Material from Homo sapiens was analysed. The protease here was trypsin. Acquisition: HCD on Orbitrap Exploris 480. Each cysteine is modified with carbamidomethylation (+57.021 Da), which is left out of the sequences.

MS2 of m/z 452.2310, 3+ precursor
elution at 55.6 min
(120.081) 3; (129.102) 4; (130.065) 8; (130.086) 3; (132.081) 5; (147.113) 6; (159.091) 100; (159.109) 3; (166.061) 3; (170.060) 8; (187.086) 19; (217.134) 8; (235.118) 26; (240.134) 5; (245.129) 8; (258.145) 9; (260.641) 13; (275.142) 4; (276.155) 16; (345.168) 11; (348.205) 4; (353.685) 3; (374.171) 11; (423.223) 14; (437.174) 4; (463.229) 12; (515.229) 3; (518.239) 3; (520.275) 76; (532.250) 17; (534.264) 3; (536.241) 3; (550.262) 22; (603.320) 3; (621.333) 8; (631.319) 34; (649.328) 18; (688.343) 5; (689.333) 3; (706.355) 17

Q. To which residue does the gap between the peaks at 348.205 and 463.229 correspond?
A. The spacing of 115.024 matches aspartate (D), whose residue mass is 115.027.

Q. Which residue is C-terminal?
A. Lysine (K)

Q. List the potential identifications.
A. PHIDSVWPFEK (confidence 99%)

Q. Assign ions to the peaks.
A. imm F at 120.081; y1-H2O at 129.102; y1-NH3 at 130.086; y1 at 147.113; imm W at 159.091; internal-PF-CO at 217.134; b2 at 235.118; internal-PF at 245.129; y2-H2O at 258.145; y4++ at 260.641; y2 at 276.155; y5-NH3++ at 345.168; b3 at 348.205; y5++ at 353.685; internal-PFE at 374.171; y3 at 423.223; b4 at 463.229; y4 at 520.275; b5-H2O at 532.250; b5 at 550.262; a6 at 621.333; b6-H2O at 631.319; b6 at 649.328; y5-H2O at 688.343; y5-NH3 at 689.333; y5 at 706.355

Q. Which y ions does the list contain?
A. y1, y2, y3, y4 and y5.

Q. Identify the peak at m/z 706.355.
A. The ion y5 accounts for m/z 706.355: the last 5 residues (WPFEK), charge 1+.

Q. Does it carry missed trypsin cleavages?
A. Count: 0.